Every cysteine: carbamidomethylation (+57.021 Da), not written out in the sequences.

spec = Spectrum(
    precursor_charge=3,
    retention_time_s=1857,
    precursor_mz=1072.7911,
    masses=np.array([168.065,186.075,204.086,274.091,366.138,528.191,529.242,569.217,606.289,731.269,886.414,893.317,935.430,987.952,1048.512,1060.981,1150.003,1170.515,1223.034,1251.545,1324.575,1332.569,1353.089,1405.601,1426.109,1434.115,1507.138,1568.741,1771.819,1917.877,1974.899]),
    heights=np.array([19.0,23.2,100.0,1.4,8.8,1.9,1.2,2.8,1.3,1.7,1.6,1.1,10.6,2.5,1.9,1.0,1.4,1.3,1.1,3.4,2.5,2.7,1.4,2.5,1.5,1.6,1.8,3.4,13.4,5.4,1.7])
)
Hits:
* AFN(HexNAc5Hex3Fuc1)STLPTMAQMEK | 90%
Modified residues: an N-glycan of composition HexNAc5Hex3Fuc1 on N3 | Formula: C131H214N22O66S2 | Mass error: +0.2 ppm | Share of listed intensity explained: 89% | Bonds covered: 3 of 13 | Observed mass: 3215.351 Da
Peaks accounted for: y5 = 606.289, y8 = 935.430, y9 = 1048.512, b13-NH3 = 1405.601, oxonium HexNAc-2H2O = 168.065, oxonium HexNAc-H2O = 186.075, oxonium HexNAc = 204.086, oxonium HexHexNAc = 366.138, oxonium Hex2HexNAc = 528.191, Y1 2+ = 886.414, Y2 2+ = 987.952, Y2+Fuc 2+ = 1060.981, Y4 2+ = 1150.003, Y0 = 1568.741, Y1 = 1771.819, Y1+Fuc = 1917.877, Y2 = 1974.899, internal PTMAQ = 529.242

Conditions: Proteins digested either in solution (ISD) or by protein aggregation capture (PAC); optional plasma pretreatments coded SMSC and RPR; LC-MS/MS proteomics. Protease for the digest: trypsin. Frag. method: HCD.